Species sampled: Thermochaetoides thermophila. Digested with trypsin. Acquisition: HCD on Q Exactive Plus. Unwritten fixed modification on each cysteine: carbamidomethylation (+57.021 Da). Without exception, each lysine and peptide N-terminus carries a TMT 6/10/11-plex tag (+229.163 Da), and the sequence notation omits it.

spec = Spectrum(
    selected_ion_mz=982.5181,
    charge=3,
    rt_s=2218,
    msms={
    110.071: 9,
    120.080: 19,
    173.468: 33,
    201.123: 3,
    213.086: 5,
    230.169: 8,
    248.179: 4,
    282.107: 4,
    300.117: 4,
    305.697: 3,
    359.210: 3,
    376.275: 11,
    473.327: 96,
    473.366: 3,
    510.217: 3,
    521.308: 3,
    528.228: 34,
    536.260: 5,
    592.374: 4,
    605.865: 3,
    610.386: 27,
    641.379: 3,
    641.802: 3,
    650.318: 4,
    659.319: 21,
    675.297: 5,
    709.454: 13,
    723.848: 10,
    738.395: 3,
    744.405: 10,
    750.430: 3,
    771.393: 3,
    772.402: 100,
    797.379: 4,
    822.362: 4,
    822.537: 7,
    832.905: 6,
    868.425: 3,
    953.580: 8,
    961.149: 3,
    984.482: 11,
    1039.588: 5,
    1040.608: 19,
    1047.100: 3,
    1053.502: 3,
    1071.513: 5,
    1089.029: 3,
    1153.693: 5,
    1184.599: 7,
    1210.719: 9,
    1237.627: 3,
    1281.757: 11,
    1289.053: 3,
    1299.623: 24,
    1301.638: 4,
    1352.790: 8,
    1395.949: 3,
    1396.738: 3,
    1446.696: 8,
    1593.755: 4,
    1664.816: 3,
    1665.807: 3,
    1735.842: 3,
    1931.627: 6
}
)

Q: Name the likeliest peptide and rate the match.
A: EEGNIPDSLDFFAAGLSMIVHPK, probability 0.99

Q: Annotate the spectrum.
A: 110.071 (imm. H), 120.080 (imm. F), 201.123 (int SL), 213.086 (int PD), 230.169 (cleaved tag), 282.107 (int PDS-18), 300.117 (int PDS), 305.697 (y3^2), 359.210 (b1), 376.275 (y1), 473.327 (y2), 528.228 (int PDSLD), 592.374 (y3-18), 605.865 (y9^2), 610.386 (y3), 641.379 (y10^2), 659.319 (b4), 675.297 (int PDSLDF), 709.454 (y4), 744.405 (a5), 750.430 (y12^2), 772.402 (b5), 822.537 (y5), 953.580 (y6), 984.482 (b7), 1040.608 (y7), 1053.502 (b8-18), 1071.513 (b8), 1153.693 (y8), 1184.599 (b9), 1210.719 (y9), 1281.757 (y10), 1299.623 (b10), 1352.790 (y11), 1446.696 (b11), 1593.755 (b12), 1735.842 (b14)